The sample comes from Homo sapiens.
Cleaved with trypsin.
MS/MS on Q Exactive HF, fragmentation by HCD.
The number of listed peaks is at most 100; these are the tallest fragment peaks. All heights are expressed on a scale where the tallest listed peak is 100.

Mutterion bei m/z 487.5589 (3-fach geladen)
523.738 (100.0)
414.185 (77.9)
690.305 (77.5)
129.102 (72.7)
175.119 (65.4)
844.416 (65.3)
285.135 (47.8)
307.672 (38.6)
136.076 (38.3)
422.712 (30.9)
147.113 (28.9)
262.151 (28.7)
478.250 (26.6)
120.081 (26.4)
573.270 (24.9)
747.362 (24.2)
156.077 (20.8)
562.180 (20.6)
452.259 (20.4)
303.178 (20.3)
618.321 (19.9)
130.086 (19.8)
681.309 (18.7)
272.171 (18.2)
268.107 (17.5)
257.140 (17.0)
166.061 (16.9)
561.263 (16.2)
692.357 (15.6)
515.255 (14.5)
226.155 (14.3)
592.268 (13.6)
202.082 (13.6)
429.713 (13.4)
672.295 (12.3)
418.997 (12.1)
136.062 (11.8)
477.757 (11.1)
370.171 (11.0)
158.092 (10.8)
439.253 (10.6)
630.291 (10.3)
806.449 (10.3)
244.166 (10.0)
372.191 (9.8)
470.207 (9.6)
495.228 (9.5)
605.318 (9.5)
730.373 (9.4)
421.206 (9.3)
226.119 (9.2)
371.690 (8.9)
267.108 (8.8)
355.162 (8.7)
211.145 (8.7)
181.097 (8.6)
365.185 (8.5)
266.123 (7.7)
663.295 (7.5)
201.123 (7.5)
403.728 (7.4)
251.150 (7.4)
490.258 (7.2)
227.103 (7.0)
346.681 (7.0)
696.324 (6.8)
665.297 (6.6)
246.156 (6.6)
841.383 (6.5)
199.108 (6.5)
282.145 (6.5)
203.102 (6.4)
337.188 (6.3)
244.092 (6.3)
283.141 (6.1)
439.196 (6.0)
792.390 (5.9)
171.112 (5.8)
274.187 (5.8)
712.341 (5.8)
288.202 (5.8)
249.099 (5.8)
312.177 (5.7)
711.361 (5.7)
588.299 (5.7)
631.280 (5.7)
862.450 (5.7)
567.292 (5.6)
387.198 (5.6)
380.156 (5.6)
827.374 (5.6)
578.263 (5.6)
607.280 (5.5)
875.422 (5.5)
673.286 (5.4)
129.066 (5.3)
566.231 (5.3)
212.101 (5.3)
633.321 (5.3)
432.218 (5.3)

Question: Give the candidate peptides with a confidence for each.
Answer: GGSNVGMEDGERPR
Est. probability: 99%

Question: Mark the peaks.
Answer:
  175.119 y1
  272.171 y2
  307.672 y5^2
  365.185 y6^2
  495.228 y8^2
  523.738 y9^2
  573.270 y10^2
  630.291 y11^2
  202.082 b3
  158.092 y1-17
  711.361 y6-18
  712.341 y6-17
  841.383 y7-17
  665.297 y12-17^2

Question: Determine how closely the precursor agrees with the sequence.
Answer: Error +5.1 ppm vs. calculated m/z 487.5564.

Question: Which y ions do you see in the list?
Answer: y1, y2, y5, y6, y8, y9, y10 and y11.